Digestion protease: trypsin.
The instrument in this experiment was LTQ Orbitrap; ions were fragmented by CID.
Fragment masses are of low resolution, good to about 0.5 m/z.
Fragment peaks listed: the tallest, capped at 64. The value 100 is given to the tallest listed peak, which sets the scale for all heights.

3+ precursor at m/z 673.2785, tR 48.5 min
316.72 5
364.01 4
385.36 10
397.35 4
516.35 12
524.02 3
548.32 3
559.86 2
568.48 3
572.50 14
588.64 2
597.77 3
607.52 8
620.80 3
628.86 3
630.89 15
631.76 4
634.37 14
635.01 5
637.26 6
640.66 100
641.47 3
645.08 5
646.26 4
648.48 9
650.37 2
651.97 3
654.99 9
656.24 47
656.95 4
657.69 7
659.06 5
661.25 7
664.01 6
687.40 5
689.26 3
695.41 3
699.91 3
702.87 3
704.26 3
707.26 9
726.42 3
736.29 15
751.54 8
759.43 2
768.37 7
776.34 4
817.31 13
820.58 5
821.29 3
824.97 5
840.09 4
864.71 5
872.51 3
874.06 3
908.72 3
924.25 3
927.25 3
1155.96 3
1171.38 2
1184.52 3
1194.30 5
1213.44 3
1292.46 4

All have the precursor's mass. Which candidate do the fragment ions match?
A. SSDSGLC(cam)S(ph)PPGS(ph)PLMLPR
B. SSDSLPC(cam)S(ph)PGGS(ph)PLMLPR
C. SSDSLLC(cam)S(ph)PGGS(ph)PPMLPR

(A)

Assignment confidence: firm, 99%
Explained peaks: 385.36 (y3 +LPR) | 516.35 (y4 +M) | 726.42 (y6 +PL) | 656.24 (y11²⁺) | 736.29 (y12²⁺ +C(cam)) | 707.26 (b7) | 1292.46 (b12) | 695.41 (b13²⁺ +P) | 817.31 (b15²⁺ +LM) | 607.52 (y11-H3PO4²⁺) | 687.40 (y12-H3PO4²⁺) | 689.26 (b7-H2O) | 776.34 (b8-H3PO4) | 597.77 (b12-H3PO4²⁺) | 702.87 (b14-H3PO4²⁺) | 768.37 (b15-H3PO4²⁺) | 824.97 (b16-H3PO4²⁺) | 640.66 (prec-H3PO4³⁺)